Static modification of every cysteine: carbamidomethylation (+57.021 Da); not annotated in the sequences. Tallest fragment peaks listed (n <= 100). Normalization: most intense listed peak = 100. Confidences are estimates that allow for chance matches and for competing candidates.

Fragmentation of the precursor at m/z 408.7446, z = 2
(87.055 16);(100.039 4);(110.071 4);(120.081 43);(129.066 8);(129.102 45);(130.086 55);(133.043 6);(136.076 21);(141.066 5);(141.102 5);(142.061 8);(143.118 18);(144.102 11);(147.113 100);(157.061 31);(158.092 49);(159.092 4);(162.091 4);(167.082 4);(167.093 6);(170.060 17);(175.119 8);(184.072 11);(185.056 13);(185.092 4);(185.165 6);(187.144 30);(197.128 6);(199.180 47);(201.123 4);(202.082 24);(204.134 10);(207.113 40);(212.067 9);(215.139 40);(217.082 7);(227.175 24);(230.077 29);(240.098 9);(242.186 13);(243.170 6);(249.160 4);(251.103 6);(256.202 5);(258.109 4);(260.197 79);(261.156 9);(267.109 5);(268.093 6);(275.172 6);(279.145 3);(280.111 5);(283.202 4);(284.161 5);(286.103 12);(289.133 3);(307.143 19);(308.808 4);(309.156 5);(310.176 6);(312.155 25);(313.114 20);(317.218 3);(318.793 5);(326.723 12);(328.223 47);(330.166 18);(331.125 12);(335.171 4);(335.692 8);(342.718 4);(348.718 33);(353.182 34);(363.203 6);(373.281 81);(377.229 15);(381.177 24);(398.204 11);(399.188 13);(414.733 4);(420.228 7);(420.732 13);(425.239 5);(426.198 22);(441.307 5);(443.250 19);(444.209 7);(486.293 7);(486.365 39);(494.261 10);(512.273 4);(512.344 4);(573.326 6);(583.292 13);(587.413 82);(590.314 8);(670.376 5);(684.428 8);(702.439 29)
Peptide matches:
* NN(+0.98)ITIIK (prob. 60%)
* NN(+0.98)TIIIK (prob. 30%)
* N(+0.98)NITIIK (prob. 10%)
Neutral mass: 815.475 Da
Marked peaks (first sequence):
87.055: a1
129.102: y1-H2O
130.086: y1-NH3
147.113: y1
202.082: a2
212.067: b2-H2O
230.077: b2
242.186: y2-H2O
243.170: y2-NH3
260.197: y2
312.155: internal N(+0.98)IT-H2O
328.223: internal ITI
330.166: internal N(+0.98)IT
342.718: y6-H2O++
373.281: y3
426.198: b4-H2O
441.307: internal ITII
443.250: internal N(+0.98)ITI
444.209: b4
587.413: y5
670.376: b6
684.428: y6-H2O
702.439: y6

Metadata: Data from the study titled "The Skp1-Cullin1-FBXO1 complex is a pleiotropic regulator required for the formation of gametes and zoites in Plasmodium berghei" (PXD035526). Organism of origin: Plasmodium berghei anka. Recorded for this sample: strain: ANKA; extract: anti-HA co-immunoprecipitation.